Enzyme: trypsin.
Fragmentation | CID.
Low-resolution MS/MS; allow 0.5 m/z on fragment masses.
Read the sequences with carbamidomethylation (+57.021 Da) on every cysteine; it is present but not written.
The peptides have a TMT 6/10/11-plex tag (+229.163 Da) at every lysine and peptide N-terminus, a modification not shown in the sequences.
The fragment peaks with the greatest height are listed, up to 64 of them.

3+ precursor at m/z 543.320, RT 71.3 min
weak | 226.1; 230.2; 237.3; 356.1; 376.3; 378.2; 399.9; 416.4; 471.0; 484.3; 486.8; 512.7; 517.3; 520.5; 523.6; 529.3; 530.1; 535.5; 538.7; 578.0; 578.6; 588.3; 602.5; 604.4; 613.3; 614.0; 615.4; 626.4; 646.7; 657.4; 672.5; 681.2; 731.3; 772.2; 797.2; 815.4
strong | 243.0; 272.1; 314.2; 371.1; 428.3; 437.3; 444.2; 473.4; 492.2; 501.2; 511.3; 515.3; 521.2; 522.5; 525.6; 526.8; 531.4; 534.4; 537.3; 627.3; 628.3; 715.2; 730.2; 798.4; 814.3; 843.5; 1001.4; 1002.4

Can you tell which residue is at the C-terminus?
Lysine, K.

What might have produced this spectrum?
SVLGADTQPGPK - very strong

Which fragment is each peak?
314.2  y4 2+
376.3  y1
437.3  b7 2+
473.4  y2
492.2  b8-H2O 2+
501.2  b8 2+ or a3
511.3  b3-H2O
529.3  b3
537.3  parent-H2O 3+
627.3  y4
628.3  y4 isotope
657.4  b5
772.2  b6
1001.4  b8
1002.4  b8 isotope

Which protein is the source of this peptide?
Lysine-specific demethylase 3B (Kdm3b, Q6ZPY7, Mus musculus), residues 574 to 585.

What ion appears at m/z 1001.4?
Identity of m/z 1001.4: b8 - the first 8 residues (SVLGADTQ), charge 1+.